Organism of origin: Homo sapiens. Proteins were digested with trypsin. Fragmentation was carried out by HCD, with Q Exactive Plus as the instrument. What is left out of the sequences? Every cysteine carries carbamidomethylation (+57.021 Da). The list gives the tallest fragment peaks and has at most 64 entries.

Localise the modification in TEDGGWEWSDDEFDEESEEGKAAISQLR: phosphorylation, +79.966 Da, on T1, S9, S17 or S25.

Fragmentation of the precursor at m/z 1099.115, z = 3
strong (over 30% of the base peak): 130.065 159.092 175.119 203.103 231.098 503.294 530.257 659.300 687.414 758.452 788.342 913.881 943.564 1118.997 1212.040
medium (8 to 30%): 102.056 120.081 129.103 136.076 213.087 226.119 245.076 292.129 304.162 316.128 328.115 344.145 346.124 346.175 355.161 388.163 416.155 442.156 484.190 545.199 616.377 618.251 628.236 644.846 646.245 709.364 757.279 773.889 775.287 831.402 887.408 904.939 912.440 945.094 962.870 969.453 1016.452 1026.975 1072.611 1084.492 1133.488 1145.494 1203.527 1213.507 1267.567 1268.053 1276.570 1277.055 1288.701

The site is S9, and the peptide is written TEDGGWEWS(+79.97)DDEFDEESEEGKAAISQLR. Putting the modification on S9 matches b2 at 231.098, b3 at 346.124 and b7 at 775.287; putting it on T1 does not. S9 fits y12^2 at 644.846, y15^2 at 831.402 and y16^2 at 904.939; the alternative, S17, fails to. S9 accounts for y4 at 503.294, y6 at 687.414 and y7 at 758.452, which S25 cannot do.

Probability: 99%
Assigned peaks: E immonium = 102.056, F immonium = 120.081, W immonium = 159.092, y1 = 175.119, a2 = 203.103, b2-H2O = 213.087, b2 = 231.098, internal ED = 245.076, internal WE = 316.128, b3-H2O = 328.115, b3 = 346.124, internal DGGW = 416.155, b5-H2O = 442.156, y4 = 503.294, y5 = 616.377, a6 = 618.251, b6-H2O = 628.236, y12^2 = 644.846, b6 = 646.245, y6 = 687.414, y13^2 = 709.364, b7-H2O = 757.279, y7 = 758.452, y14^2 = 773.889, b7 = 775.287, y15^2 = 831.402, y16^2 = 904.939, y9 = 943.564, y17^2 = 969.453, y18^2 = 1026.975, y10 = 1072.611, y19^2 = 1084.492, y20-H3PO4^2 = 1118.997, y21-H3PO4^2 = 1212.040